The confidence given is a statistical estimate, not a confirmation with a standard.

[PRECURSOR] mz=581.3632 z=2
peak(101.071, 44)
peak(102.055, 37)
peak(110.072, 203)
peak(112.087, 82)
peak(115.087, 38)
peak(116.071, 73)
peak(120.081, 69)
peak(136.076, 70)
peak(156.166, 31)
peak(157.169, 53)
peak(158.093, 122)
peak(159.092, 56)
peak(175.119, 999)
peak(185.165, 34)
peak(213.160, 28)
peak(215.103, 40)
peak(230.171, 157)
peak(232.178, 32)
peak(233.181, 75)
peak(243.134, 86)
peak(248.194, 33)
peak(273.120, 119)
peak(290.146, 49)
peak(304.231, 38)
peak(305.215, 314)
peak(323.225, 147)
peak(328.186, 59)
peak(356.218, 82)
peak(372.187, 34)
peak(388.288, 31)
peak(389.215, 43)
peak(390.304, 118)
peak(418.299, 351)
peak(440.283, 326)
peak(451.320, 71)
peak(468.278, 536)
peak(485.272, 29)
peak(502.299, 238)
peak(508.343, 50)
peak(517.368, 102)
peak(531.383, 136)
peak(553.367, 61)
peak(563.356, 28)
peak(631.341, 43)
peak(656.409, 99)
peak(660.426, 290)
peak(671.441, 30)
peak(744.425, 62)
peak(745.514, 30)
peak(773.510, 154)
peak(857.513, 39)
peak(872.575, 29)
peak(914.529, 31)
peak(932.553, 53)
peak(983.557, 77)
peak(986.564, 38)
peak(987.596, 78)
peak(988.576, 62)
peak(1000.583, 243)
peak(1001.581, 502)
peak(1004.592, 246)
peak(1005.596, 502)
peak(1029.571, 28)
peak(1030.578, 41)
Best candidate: (+304.21)-LIELVDR
Estimated probability: 0.99
Other possibilities: n/a
PTMs: a TMTpro tag on the N-terminus; Precursor error: +2.5 ppm; Backbone bonds with an ion: 6 of 6; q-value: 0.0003; From protein: Acyl-coenzyme A thioesterase MBLAC2 (MBLAC2, Q68D91); Taxon: Homo sapiens; Stretches of unproven order: none
Ions assigned: y1 175.119 | y2 290.146 | y3 389.215 | y4 502.299 | y5 631.341 | y6 744.425 | b1 418.299 | b2 531.383 | b3 660.426 | b4 773.510 | b5 872.575 | b6 987.596 | y1-NH3 158.093 | y2-NH3 273.120 | y3-NH3 372.187 | y4-NH3 485.272 | a1 390.304 | a4 745.514 | internal LVD 328.186 | internal IEL 356.218 | immonium E 102.055 | immonium R-NH3 112.087 | tag ion 305.215

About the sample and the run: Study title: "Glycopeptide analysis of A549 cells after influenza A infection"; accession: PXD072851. Sample conditions: organism: Homo sapiens; influenza A virus; strain: A549; material: cells; fraction: F14. The protease used was trypsin. MS/MS fragmentation: HCD.